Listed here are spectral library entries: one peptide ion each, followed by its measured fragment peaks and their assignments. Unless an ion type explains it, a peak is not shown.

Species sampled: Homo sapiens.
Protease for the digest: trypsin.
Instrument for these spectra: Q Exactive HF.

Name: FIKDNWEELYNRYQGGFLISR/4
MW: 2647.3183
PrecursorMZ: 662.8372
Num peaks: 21
102.055 18 E immonium
120.081 100 F immonium
136.076 38 Y immonium
159.092 38 W immonium
175.119 14 y1
199.180 72 internal LI-CO
227.174 56 internal LI
233.164 44 a2
262.151 8 y2
375.235 12 y3
488.319 11 y4
655.855 28 y11^2
692.415 9 y6
737.378 96 y12^2
749.426 18 y7
793.920 53 y13^2
804.390 10 b6
849.438 10 y14-H2O^2
858.452 59 y14^2
914.460 13 y15-NH3^2
922.971 14 y15^2
P(correct): 99%

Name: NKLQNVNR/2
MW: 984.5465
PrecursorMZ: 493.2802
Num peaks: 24
101.072 6 Q immonium
101.108 2 K immonium
112.088 2 R-NH3 immonium
158.093 2 y1-NH3
175.119 19 y1
225.134 3 b2-H2O
226.118 30 b2-NH3
242.150 2 internal LQ
243.145 22 b2
272.135 5 y2-NH3
289.163 3 y2
338.219 10 b3-H2O
339.203 12 b3-NH3
356.231 13 b3
388.231 8 y3
427.747 3 y7-NH3^2
436.259 16 y7^2
484.271 3 parent-H2O^2
484.766 16 parent-NH3^2
502.273 21 y4
613.306 15 y5-NH3
630.332 79 y5
726.389 3 y6-NH3
743.416 100 y6
P(correct): 99%

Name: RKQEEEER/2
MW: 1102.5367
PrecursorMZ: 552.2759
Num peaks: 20
102.055 5 E immonium
112.087 11 R-NH3 immonium
157.108 17 y1-H2O
158.093 6 y1-NH3
175.119 93 y1
268.175 11 b2-NH3
304.161 94 y2
433.207 12 y3
542.304 11 b4
543.763 100 parent-NH3^2
562.242 7 y4
671.349 24 b5
772.393 25 a6
783.371 7 b6-NH3
800.388 49 b6
819.345 9 y6
901.439 19 a7
912.395 6 b7-NH3
929.427 25 b7
947.440 31 y7
P(correct): 99%

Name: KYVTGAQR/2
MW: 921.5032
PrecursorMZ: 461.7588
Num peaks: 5
136.075 10 Y immonium
175.119 57 y1
532.282 43 y5
631.349 66 y6
794.413 100 y7
P(correct): 99%

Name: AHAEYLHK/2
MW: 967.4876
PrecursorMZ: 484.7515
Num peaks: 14
110.072 63 H immonium
129.102 51 y1-H2O
130.087 7 y1-NH3
136.076 100 Y immonium
147.113 15 y1
181.109 13 a2
209.104 64 b2
266.161 8 y2-H2O
284.171 8 y2
345.187 62 y5^2
397.258 7 y3
449.232 10 y7^2
672.344 11 y5-NH3
760.394 13 y6
P(correct): 99%